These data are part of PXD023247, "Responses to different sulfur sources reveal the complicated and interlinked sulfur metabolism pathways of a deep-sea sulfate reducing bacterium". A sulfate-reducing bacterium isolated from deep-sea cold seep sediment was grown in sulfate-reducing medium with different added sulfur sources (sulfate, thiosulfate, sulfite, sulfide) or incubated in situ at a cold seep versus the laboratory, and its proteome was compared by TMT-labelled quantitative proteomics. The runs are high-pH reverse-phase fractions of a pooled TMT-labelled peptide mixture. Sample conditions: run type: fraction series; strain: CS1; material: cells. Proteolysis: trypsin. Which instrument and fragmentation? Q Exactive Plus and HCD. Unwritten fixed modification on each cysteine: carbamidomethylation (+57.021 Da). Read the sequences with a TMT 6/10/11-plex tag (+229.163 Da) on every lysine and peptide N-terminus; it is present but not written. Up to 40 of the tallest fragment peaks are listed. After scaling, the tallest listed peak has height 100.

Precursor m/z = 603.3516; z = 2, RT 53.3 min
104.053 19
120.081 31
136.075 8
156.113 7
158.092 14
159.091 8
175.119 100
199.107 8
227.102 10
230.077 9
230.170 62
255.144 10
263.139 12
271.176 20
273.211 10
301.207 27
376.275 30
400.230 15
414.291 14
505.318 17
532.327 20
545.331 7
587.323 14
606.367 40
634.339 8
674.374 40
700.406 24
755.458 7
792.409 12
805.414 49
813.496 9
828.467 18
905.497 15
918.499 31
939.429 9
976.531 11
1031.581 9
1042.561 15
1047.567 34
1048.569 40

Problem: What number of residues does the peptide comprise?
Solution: Residue count: 8.

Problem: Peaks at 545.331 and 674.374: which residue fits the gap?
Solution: A gap of 129.043 fits glutamate (E), residue mass 129.043.

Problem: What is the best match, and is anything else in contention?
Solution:
1) ALMEMILR | high

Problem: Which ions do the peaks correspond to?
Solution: 175.119 is y(1)+, 230.170 is tag ion, 805.414 is b(5)+, 674.374 is b(4)+, 918.499 is b(6)+, 301.207 is b(1)+, 532.327 is y(4)+, 271.176 is y(2)-NH3+, 104.053 is imm M, 905.497 is y(7)+, 414.291 is b(2)+, 158.092 is y(1)-NH3+, 792.409 is y(6)+, 273.211 is a(1)+, 1031.581 is b(7)+, 545.331 is b(3)+

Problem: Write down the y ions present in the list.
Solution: y1, y4, y6 and y7.

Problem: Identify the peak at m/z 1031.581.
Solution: The ion at m/z 1031.581 is b(7)+, corresponding to the first 7 residues (ALMEMIL), charge 1+.